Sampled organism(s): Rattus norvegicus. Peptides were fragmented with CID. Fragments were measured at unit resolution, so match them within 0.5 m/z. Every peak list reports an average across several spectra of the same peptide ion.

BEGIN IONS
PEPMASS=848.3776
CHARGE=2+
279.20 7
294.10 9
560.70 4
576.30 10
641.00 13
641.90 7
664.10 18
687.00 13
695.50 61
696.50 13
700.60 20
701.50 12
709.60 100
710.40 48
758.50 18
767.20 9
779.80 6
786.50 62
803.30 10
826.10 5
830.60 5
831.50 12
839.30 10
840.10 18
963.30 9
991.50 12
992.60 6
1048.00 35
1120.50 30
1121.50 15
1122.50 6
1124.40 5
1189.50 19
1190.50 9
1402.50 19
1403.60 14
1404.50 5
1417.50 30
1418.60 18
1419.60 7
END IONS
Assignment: HRPVC[Carbamidomethyl]NQVEC[Carbamidomethyl]HPY - 0.99
Chemical formula: C71H106N24O21S2 | Share of listed intensity explained: 46% | Order taken from the database: P3-V8, P12-Y13
Assigned peaks:
y2+ 279.20
y4+ 576.30
y11+ 1402.50
y12++ 779.80
b2+ 294.10
b8+ 991.50
b9+ 1120.50
b9++ 560.70
b10++ 641.00
b11+ 1417.50
b11++ 709.60
y9-NH3+ 1189.50
p-H2O++ 839.30
b8+ isotope 992.60
b9+ isotope 1121.50
y9-NH3+ isotope 1190.50
y11+ isotope 1403.60
b11+ isotope 1418.60